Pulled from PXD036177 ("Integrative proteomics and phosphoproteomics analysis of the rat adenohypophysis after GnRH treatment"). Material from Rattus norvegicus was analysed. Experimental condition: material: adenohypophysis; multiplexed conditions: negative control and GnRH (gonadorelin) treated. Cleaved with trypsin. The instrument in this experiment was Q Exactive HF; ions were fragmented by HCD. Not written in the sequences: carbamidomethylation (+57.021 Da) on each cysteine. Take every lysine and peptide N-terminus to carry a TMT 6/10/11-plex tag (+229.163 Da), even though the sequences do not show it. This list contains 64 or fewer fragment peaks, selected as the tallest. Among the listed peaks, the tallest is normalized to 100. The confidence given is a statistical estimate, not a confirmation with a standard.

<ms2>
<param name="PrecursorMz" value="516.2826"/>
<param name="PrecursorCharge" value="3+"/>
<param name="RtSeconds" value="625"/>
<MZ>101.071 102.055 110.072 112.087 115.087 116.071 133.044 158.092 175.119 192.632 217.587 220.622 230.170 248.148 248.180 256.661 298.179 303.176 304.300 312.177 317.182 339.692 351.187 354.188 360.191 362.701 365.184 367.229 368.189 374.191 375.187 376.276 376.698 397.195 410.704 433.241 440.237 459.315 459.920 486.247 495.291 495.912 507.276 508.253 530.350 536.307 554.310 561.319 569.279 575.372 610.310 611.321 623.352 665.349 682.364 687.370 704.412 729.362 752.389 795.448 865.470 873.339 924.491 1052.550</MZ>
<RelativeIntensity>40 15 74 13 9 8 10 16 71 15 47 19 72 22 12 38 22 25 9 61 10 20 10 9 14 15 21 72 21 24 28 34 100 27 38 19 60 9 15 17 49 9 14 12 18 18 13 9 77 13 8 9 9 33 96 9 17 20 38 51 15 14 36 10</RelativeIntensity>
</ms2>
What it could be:
  HQQELLEHQR: 99%
Mods: only the fixed ones; Elemental formula: C63[13C]4H108N21[15N]O20; Calculated monoisotopic mass: 1545.8215 Da; Explained intensity: 62%; Cleavages seen: 9 of 9; Source protein: Histone deacetylase 4 (Hdac4, Q99P99); Residues: 122-131; Protein's organism: Rattus norvegicus; Neutral mass: 1545.826 Da; Residues whose order the peaks leave open: none
Peak identities: 376.70 b4^2+; 682.36 y5; 569.28 y4; 110.07 imm H; 230.17 intact tag; 367.23 b1; 175.12 y1; 312.18 b3^2+; 440.24 y3; 795.45 y6; 495.29 b2; 101.07 imm Q; 752.39 b4; 924.49 y7; 303.18 y2; 248.15 b2^2+; 368.19 b4-NH3^2+; 433.24 b5^2+; 220.62 y3^2+; 158.09 y1-NH3; 102.06 imm E; 865.47 b5; 112.09 imm R-NH3; 508.25 int(LEHQ); 1052.55 y8; 623.35 b3